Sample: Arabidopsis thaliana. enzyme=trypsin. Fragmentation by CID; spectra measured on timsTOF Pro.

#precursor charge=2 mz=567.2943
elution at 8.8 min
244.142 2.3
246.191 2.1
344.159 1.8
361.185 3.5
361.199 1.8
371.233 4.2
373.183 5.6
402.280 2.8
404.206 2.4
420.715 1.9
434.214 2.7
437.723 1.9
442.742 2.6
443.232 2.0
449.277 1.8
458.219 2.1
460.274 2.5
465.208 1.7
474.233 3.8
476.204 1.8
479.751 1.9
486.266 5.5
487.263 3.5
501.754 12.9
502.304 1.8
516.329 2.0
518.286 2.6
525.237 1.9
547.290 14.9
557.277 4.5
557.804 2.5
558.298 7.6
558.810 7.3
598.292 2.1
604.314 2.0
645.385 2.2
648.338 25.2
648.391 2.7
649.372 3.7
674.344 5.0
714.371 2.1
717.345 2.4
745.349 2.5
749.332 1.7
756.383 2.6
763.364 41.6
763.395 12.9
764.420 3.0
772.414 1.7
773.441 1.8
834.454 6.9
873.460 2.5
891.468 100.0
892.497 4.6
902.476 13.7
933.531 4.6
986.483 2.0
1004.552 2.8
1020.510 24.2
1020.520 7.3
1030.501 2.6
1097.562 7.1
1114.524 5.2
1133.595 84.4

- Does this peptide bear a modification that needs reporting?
  No.

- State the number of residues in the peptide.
  Its length is 10 residues.

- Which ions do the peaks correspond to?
  * 361.185 = y3
* 547.290 = y5
* 648.338 = y6
* 763.364 = y7
* 891.468 = y8
* 1020.510 = y9
* 371.233 = b3
* 486.266 = b4
* 674.344 = b6
* 344.159 = y3-NH3
* 443.232 = y4-NH3
* 745.349 = y7-H2O
* 373.183 = y7-H2O^2
* 873.460 = y8-H2O
* 437.723 = y8-NH3^2
* 501.754 = y9-H2O^2
* 756.383 = b7-NH3
* 558.298 = parent-H2O^2
* 1133.595 = parent

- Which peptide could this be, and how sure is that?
  1. LEKDTSVADR	99%

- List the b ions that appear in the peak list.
  b3, b4 and b6.

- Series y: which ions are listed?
  y3, y5, y6, y7, y8 and y9.

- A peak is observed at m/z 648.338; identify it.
  That's y6 at m/z 648.338, in other words the last 6 residues (TSVADR), charge 1+.

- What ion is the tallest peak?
  m/z 891.468 is identified as y8, representing the last 8 residues (KDTSVADR), charge 1+.